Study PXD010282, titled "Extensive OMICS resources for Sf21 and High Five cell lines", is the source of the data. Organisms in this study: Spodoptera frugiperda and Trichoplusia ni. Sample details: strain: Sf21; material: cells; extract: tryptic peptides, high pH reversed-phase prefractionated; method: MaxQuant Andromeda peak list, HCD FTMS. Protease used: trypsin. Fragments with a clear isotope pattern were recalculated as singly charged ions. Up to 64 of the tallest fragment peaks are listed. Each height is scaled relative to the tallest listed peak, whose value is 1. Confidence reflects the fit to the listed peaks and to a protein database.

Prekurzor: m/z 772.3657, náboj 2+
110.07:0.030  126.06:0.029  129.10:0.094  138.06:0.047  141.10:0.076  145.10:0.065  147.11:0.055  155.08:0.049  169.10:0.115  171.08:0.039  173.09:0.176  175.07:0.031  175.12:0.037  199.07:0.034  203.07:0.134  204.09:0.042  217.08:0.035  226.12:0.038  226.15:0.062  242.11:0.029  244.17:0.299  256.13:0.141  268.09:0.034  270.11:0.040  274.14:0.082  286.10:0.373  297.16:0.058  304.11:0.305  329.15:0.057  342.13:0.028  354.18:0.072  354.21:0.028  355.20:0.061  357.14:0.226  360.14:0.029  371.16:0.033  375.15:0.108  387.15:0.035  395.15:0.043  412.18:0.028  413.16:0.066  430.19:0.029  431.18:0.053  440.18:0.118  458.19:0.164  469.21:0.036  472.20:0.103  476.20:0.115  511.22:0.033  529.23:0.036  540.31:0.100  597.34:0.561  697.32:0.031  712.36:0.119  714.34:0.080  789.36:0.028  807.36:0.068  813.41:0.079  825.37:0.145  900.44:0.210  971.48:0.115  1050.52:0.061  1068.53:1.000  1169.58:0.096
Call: SDTATPASTDGPAQPK
Posterior probability: 99%
Modifications: none
Chemical formula: C63H102N18O27
Precursor mass error: +0.4 ppm
Backbone bonds with an ion: 12 of 15
Ion assignments: 147.11: y1 | 244.17: y2 | 540.31: y5 | 597.34: y6 | 712.36: y7 | 813.41: y8 | 900.44: y9 | 971.48: y10 | 1068.53: y11 | 1169.58: y12 | 203.07: b2 | 304.11: b3 | 375.15: b4 | 476.20: b5 | 129.10: y1-H2O | 226.15: y2-H2O | 354.21: y3-H2O | 355.20: y3-NH3 | 1050.52: y11-H2O | 286.10: b3-H2O | 357.14: b4-H2O | 458.19: b5-H2O | 175.07: a2 | 141.10: PA-CO internal | 145.10: TA-CO internal | 155.08: GP internal | 169.10: PA internal | 173.09: TA internal | 199.07: DT-H2O internal | 217.08: DT internal | 226.12: QP internal | 256.13: PAS internal | 270.11: DGP internal | 274.14: TAT internal | 297.16: PAQ internal | 354.18: GPAQ internal | 371.16: TDGP internal | 472.20: PASTD internal | 529.23: PASTDG internal